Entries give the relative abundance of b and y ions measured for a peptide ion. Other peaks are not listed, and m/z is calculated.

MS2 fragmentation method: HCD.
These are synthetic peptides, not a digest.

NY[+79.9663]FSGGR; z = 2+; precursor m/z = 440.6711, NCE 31
175.119	70	y1
232.140	80	y2
289.162	350	y3
358.080	340	b2
376.194	819	y4
505.148	30	b3
523.262	999	y5
766.292	360	y6

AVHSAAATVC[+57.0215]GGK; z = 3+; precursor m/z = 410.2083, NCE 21
131.081	30	y3++
147.113	30	y1
171.113	40	b2
204.134	30	y2
211.097	80	y4++
233.624	10	b5++
260.631	170	y5++
261.156	150	y3
269.143	50	b6++
304.661	60	b7++
308.172	60	b3
311.155	200	y6++
346.673	90	y7++
355.185	110	b8++
395.204	30	b4
421.186	999	y4
466.241	100	b5
520.255	619	y5
529.756	30	y11++
537.278	440	b6
608.315	400	b7
621.302	460	y6
692.340	180	y7
709.363	220	b8

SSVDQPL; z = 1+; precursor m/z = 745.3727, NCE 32
132.102	110	y1
175.071	210	b2
229.155	999	y2
274.140	140	b3
357.213	20	y3
389.167	509	b4
517.225	170	b5
614.278	20	b6

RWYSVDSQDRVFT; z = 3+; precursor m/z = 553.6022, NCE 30
120.066	779	y1
267.134	280	y2
297.145	60	b4++
343.188	70	b2
383.198	20	y6++
404.193	40	b6++
426.714	30	y7++
447.709	20	b7++
506.251	290	b3
522.303	130	y4
593.283	869	b4
637.330	490	y5
647.302	999	b10++
692.352	450	b5
696.836	719	b11++
765.389	220	y6
770.371	669	b12++
807.378	559	b6
852.421	310	y7
894.410	80	b7
967.448	270	y8
1137.496	40	b9

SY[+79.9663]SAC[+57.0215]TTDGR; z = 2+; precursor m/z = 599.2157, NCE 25
175.119	30	y1
232.140	240	y2
331.069	839	b2
347.167	190	y3
355.150	30	y6++
418.101	300	b3
448.215	310	y4
489.138	170	b4
549.263	579	y5
649.169	120	b5
709.293	719	y6
780.331	420	y7
867.362	999	y8
966.291	40	b8

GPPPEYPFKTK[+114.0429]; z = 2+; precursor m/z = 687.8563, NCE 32
155.081	729	b2
252.134	130	b3
261.156	100	y1
349.187	30	b4
362.203	160	y2
478.230	30	b5
490.298	120	y3
562.293	60	y8++
610.819	460	y9++
637.367	40	y4
641.293	60	b6
659.346	50	y10++
734.420	539	y5
897.483	200	y6
1026.526	80	y7
1123.578	599	y8
1220.631	999	y9

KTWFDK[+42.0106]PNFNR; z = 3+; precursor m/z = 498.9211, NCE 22
175.119	10	y1
230.150	30	b2
289.162	50	y2
324.167	779	y5++
409.219	100	y6++
416.229	60	b3
424.719	250	b6++
436.230	210	y3
466.733	40	y7++
473.245	20	b7++
530.267	30	b8++
540.267	60	y8++
550.273	160	y4
563.298	70	b4
603.801	30	b9++
647.326	999	y5
678.325	120	b5
848.430	470	b6
1059.526	20	b8

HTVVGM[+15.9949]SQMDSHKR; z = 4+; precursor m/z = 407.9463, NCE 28
175.119	180	y1
220.640	60	y3++
239.114	340	b2
247.640	40	b5++
264.156	430	y4++
303.214	150	y2
321.157	80	b6++
321.670	90	y5++
330.159	10	y8+++
338.182	589	b3
379.171	50	y9+++
387.190	480	y6++
437.251	200	b4
440.273	70	y3
451.219	140	y7++
494.272	999	b5
494.735	979	y8++
527.305	160	y4
568.253	110	y9++
596.763	200	y10++
641.308	100	b6
642.332	250	y5
728.340	10	b7
773.372	280	y6
901.431	30	y7
988.463	50	y8

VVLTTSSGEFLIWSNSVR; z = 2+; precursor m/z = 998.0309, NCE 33
175.119	160	y1
199.144	649	b2
274.187	60	y2
312.228	180	b3
361.219	80	y3
413.276	90	b4
475.262	120	y4
514.324	10	b5
562.294	450	y5
748.374	999	y6
861.458	569	y7
874.452	40	b9
974.542	350	y8
1021.520	40	b10
1121.610	420	y9
1134.604	20	b11
1250.653	130	y10
1307.674	460	y11
1394.706	430	y12
1481.738	420	y13
1582.786	230	y14
1683.834	120	y15
1796.918	40	y16